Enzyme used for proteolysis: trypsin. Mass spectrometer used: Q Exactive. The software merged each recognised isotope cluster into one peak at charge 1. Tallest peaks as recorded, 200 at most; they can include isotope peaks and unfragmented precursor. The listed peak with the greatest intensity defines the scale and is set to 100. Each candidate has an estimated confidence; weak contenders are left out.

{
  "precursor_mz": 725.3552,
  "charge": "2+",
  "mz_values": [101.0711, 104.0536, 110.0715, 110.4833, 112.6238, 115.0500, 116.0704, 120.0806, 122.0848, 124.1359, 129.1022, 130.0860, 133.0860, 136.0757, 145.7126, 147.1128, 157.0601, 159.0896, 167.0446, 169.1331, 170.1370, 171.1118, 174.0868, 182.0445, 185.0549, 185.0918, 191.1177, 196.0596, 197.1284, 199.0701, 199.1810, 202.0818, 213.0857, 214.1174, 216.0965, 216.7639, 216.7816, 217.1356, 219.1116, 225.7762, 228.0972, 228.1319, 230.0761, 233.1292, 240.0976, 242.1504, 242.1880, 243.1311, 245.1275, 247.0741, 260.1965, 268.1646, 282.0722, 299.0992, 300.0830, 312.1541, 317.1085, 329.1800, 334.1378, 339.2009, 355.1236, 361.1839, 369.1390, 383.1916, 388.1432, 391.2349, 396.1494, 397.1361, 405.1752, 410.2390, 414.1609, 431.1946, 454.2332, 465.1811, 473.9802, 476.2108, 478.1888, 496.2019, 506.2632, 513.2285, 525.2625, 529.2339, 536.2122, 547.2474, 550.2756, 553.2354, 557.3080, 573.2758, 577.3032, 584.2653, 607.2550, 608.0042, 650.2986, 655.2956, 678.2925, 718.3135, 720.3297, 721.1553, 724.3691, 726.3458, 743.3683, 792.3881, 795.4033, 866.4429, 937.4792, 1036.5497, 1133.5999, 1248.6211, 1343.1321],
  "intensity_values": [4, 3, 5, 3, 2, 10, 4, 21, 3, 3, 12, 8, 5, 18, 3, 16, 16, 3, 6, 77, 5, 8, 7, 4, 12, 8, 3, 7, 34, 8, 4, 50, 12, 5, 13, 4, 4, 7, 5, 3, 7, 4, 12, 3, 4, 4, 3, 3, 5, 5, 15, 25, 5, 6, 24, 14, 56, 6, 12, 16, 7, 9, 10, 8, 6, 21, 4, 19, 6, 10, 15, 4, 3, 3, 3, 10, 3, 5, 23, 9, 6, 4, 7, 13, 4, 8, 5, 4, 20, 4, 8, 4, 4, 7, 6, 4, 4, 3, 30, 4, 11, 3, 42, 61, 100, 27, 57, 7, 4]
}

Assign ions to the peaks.
147.1128 y(1), 260.1965 y(2), 391.2349 y(3), 506.2632 y(4), 577.3032 y(5), 795.4033 y(7), 866.4429 y(8), 937.4792 y(9), 1036.5497 y(10), 1133.5999 y(11), 1248.6211 y(12), 202.0818 b(2), 317.1085 b(3), 414.1609 b(4), 513.2285 b(5), 584.2653 b(6), 129.1022 y(1)-H2O, 130.0860 y(1)-NH3, 242.1880 y(2)-H2O, 185.0549 b(2)-NH3, 299.0992 b(3)-H2O, 300.0830 b(3)-NH3, 396.1494 b(4)-H2O, 397.1361 b(4)-NH3, 496.2019 b(5)-NH3, 174.0868 a(2), 169.1331 int PV-CO, 171.1118 int VA, 185.0918 int DP-CO, 191.1177 int AF-CO, 197.1284 int PV, 213.0857 int DP, 214.1174 int AAA, 219.1116 int AF, 230.0761 int ND, 242.1504 int VAA, 247.0741 int DM, 268.1646 int PVA, 312.1541 int DPV, 334.1378 int FAD, 339.2009 int PVAA, 361.1839 int AAAF, 383.1916 int DPVA, 405.1752 int AFAD, 410.2390 int PVAAA, 431.1946 int ADML, 465.1811 int FADM, 557.3080 int PVAAAF, 104.0536 Imm-M, 120.0806 Imm-F, 170.1370 int PV-CO iso1

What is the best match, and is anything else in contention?
SNDPVAAAFADMLK, 99%

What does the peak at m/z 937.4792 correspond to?
At m/z 937.4792: y(9), corresponding to the last 9 residues (AAAFADMLK), charge 1+.

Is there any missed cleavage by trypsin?
None.

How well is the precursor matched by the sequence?
theoretical_mz=725.3558; error=-0.8 ppm.